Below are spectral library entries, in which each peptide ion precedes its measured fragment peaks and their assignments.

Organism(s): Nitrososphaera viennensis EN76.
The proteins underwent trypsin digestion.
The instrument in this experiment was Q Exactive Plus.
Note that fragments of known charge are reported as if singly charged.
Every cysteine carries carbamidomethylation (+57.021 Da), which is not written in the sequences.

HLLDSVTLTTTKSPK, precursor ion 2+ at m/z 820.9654
129.1021	14 = y1-H2O
147.1128	6 = y1
179.9798	3
188.1673	3
199.1797	4 = int. LL-CO
206.4503	3
223.1556	58 = a2
223.9956	3
226.1549	5 = y2-H2O
227.1749	5 = int. LL
244.1658	30 = y2
251.1501	100 = b2
331.1981	8 = y3
346.2263	9 = b3-H2O
364.2327	12 = b3
405.0051	5
479.2585	9 = b4
518.2975	4
661.3801	5 = y6
812.4647	5
847.5003	3
878.8854	3
908.3069	4
976.5591	6 = y9
1110.7865	4
1162.6672	4 = y11
1277.6938	20 = y12
1390.7744	67 = y13
Estimated confidence: near certain, 99%

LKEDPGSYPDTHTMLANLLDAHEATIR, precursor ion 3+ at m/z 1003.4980
242.1860	37 = b2
371.2281	22 = b3
373.1719	11 = int. KED
401.1670	20
460.2876	14 = y4
486.2554	86 = b4
589.3284	16 = y5
617.2592	9 = int. PGSYPD
721.3305	11 = b13(2+)
726.3899	18 = y6
727.3755	9
797.4268	52 = y7
890.4248	19 = b8
912.4534	56 = y8
935.9348	8 = b17(2+)
954.4885	7
1025.5396	61 = y9
1102.5162	10 = b10
1138.6250	19 = y10
1252.6637	29 = y11
1253.6475	23
1262.1322	40 = y23(2+)
1323.6998	61 = y12
1436.7886	29 = y13
1554.6967	9 = b14-H2O
1567.8077	10 = y14
1572.7025	8 = b14
1668.8646	16 = y15
1685.7939	14 = b15
1756.8153	15 = b16
1983.9545	14 = b18
2119.0588	43 = y19
2282.1162	11 = y20
2507.2339	11
2523.2312	100 = y23
2638.2468	9 = y24
2749.2891	10 = y25-H2O
2767.2917	12 = y25
2990.4536	8
3008.4753	44 = precursor
Estimated confidence: near certain, 99%

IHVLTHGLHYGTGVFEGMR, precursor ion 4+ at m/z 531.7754
157.4815	3
158.0931	5 = y1-NH3
166.0607	20
175.1189	24 = y1
215.1402	4 = int. LT
223.1562	3 = a2
223.7831	3
224.1546	3
234.1232	18
237.1350	6 = int. HV
249.1237	14 = int. FE-CO
251.1500	78 = b2
277.1189	9 = int. FE
320.1493	3 = y5(2+)
320.6492	5
346.1544	3 = y3-NH3
350.2186	32 = b3
363.1805	89 = y3
433.2046	4 = int. GVFE
474.2149	9 = y4-H2O
492.2236	82 = y4
504.7944	4 = b9(2+)
510.5837	3
546.2862	5
550.5738	3
639.2922	100 = y5
656.8520	3
676.3650	4
758.4273	8 = b7
795.3812	4 = y7
1108.6017	3
1136.5813	13
1368.7133	25 = b13-H2O
1386.7233	13 = b13
1494.8676	3
Estimated confidence: near certain, 99%